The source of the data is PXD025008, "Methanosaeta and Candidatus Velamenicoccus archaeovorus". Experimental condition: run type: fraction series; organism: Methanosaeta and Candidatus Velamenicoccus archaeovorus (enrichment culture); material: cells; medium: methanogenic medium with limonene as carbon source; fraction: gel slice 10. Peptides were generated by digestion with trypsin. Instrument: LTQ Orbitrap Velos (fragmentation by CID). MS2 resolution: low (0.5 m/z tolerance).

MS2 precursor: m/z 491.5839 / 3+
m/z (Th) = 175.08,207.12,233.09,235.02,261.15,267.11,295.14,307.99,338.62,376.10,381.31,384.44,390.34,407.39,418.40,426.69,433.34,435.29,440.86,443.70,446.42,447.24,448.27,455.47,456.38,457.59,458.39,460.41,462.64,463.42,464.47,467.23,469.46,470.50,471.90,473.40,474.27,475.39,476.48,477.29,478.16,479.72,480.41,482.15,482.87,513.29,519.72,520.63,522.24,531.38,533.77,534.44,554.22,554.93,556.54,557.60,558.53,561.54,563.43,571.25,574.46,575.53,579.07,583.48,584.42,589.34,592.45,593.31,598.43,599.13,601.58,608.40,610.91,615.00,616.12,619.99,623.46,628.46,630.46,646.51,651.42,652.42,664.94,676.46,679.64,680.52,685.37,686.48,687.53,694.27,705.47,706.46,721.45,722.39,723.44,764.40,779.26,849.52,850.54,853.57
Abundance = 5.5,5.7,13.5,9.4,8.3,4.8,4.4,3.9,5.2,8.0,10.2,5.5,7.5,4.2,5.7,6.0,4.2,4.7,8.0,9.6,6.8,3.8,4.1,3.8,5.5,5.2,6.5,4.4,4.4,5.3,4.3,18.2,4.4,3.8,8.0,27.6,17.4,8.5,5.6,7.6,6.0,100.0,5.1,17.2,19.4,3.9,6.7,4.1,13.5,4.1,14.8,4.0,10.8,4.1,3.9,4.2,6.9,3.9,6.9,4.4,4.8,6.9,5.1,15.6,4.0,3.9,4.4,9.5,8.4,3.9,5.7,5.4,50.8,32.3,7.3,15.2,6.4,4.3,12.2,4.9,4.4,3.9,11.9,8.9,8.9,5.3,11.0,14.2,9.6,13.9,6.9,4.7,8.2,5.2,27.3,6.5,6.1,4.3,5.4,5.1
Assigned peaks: y1+ = 175.08, b2+ = 235.02, b7-H2O++ = 381.31, y3+ = 435.29, b9-H2O++ = 467.23, y4+ = 522.24, y5+ = 593.31, y11-H2O++ = 610.91, y11++ = 619.99, y6+ = 694.27, b7+ = 779.26
Best match: YALTNSETASFLR
Reliability: high
PTMs: none
Monoisotopic mass: 1471.7307 Da
Share of listed intensity explained: 17%
Bond coverage: 6 of 12
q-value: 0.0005